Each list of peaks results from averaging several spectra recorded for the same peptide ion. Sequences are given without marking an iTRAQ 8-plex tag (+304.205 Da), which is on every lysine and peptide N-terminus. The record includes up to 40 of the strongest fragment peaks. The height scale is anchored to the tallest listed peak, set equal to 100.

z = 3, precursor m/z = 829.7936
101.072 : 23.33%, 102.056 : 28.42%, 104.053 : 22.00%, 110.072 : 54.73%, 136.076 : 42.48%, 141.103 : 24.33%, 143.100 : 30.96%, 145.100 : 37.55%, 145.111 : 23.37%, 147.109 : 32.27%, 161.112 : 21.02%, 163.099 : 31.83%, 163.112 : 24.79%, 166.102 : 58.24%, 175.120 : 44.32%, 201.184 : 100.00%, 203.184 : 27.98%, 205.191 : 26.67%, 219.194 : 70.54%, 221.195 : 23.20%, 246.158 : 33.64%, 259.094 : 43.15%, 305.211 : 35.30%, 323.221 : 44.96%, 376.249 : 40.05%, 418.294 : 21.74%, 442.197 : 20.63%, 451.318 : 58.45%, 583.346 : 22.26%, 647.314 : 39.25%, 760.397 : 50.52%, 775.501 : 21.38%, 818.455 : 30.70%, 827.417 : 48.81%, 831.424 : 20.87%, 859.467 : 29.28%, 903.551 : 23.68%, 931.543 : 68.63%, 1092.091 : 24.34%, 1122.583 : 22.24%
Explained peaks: 175.120 is y1 +R | 1122.583 is y10 | 376.249 is b1 +A | 583.346 is b6++ | 818.455 is y7-NH3 | 102.056 is Imm-E | 136.076 is Imm-Y | 305.211 is intact tag
Peptide call: AANKGDSLASEVIEYVGR
Probability correct: 0.90
Could also be: n/a
Modifications: only the fixed ones; Monoisotopic mass: 2486.3590 Da; Share of listed intensity explained: 18%; Bonds covered: 4 of 17; From protein: DNA-binding transcriptional dual regulator NagC (nagC, P0AF20); Residues: 303-320; Taxon: Escherichia coli

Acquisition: Organism of origin: Escherichia coli. Note that fragmentation was by HCD.